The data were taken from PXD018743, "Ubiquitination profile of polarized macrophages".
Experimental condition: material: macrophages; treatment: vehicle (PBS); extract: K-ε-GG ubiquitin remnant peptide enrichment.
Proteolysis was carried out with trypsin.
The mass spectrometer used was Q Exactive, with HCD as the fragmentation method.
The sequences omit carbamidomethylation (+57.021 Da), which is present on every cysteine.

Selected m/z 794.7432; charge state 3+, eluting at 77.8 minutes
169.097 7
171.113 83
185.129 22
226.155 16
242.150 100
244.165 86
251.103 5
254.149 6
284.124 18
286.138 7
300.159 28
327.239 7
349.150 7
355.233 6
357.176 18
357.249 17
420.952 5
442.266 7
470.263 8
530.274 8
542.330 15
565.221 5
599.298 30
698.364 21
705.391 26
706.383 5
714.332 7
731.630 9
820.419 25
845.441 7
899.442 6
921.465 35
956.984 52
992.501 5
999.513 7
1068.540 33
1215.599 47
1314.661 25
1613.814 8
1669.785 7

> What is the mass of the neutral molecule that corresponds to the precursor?
2381.208 Da, the result of (m/z minus 1.00728) times 3.

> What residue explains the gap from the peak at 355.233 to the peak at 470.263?
The spacing of 115.030 matches aspartate (D), whose residue mass is 115.027.

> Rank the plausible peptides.
GIALDPAMGK(gg)VFFTDYGQIPK, probability 99%

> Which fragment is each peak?
169.10 int. PA, 171.11 b2, 185.13 int. IA, 226.16 y2-H2O, 242.15 b3, 244.17 y2, 284.12 int. DPA, 327.24 a4, 349.15 int. YGQ, 355.23 b4, 357.25 y3, 442.27 a5, 470.26 b5, 530.27 int. MGK(gg)V, 542.33 y5, 599.30 y10-H2O^2, 698.36 int. PAMGK(gg)V, 705.39 y6, 820.42 y7, 921.47 y8, 956.98 y16^2, 1068.54 b10, 1215.60 y10